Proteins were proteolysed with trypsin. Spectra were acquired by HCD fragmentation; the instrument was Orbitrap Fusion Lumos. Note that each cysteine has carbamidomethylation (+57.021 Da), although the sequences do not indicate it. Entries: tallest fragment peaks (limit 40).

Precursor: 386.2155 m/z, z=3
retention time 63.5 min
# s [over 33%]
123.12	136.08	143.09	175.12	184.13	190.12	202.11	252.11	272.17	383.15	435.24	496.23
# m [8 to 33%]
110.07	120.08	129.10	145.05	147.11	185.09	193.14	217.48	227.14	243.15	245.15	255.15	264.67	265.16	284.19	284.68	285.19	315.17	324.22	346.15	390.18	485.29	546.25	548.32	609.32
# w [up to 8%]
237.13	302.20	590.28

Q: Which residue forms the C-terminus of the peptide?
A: Arginine (R)

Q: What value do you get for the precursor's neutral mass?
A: 1155.625 Da [(m/z − 1.00728) × 3].

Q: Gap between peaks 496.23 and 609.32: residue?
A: The gap comes to 113.09. The residue that fits is leucine or isoleucine (L/I), residue mass 113.08.

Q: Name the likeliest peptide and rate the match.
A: {"NHMLLLYPR": "99%"}

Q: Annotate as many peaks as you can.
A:
110.07: immonium H
136.08: immonium Y
175.12: y1
252.11: b2
255.15: y2-NH3
272.17: y2
383.15: b3
435.24: y3
496.23: b4
548.32: y4
609.32: b5

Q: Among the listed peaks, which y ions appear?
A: y1, y2, y3 and y4.

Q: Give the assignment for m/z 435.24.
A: Identity of m/z 435.24: y3 - the last 3 residues (YPR), charge 1+.